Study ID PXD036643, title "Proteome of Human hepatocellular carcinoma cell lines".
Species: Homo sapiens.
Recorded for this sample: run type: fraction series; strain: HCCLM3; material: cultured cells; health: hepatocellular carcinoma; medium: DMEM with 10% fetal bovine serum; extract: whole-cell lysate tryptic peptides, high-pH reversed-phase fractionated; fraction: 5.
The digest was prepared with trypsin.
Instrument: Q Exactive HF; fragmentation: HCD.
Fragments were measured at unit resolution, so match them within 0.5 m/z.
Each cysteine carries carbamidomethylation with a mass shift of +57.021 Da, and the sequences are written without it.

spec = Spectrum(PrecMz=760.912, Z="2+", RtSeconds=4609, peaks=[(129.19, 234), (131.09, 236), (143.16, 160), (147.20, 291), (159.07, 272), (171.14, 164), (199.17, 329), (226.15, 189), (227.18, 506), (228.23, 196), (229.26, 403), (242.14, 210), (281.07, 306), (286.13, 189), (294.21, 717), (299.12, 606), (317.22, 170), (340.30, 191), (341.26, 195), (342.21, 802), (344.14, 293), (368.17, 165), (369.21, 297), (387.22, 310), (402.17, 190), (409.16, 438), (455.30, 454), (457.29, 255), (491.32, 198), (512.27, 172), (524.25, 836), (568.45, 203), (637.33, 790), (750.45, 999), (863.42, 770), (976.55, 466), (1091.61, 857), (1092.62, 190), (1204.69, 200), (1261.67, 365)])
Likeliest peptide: ASTGIDLLLLDDFK
ID confidence: 99%
PTMs: none
Intensity explained: 60%
Bond coverage: 12 of 13
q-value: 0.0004
Protein match: Calcium uniporter protein, mitochondrial (MCU, Q8NE86)
Protein positions: 137-150
Precursor neutral mass: 1519.809 Da
Peptide ends: one end was not made by the enzyme
Order taken from the database: A1-S2
Labelled peaks: y1-H2O 129.19, a2 131.09, y1 147.20, b2 159.07, b3-H2O 242.14, y2 294.21, b4-H2O 299.12, b4 317.22, a5 402.17, y3 409.16, y4 524.25, y5 637.33, y6 750.45, y7 863.42, y8 976.55, y9 1091.61, y9 M+1 1092.62, y10 1204.69, y11 1261.67